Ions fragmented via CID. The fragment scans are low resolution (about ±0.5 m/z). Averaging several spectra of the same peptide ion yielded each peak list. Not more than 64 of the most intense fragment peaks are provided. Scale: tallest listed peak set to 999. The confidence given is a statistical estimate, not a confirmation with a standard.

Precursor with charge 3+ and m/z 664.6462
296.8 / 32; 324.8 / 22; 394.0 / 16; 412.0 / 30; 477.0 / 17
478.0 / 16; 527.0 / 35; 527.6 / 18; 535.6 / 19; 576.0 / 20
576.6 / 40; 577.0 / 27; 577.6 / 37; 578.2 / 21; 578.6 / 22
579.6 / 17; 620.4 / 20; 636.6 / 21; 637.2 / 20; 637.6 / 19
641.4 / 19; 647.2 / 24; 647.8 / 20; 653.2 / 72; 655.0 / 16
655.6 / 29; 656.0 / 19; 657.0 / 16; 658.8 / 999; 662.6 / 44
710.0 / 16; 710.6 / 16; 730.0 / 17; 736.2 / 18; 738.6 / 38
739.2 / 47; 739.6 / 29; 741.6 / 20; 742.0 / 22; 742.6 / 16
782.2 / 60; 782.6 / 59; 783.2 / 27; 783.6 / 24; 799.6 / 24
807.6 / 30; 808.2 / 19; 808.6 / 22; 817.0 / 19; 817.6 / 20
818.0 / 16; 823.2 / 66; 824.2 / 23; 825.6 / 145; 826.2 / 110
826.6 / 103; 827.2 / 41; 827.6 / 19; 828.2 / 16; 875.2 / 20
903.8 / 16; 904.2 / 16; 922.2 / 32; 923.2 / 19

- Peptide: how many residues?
  Length: 19 residues.

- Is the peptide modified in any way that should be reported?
  No, nothing to report.

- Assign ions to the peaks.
    658.8 precursor-H2O 3+
  782.6 y14 2+
  825.6 y15 2+

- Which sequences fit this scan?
  QGGVSSGFNHVVSNEMNTK - very high, 99%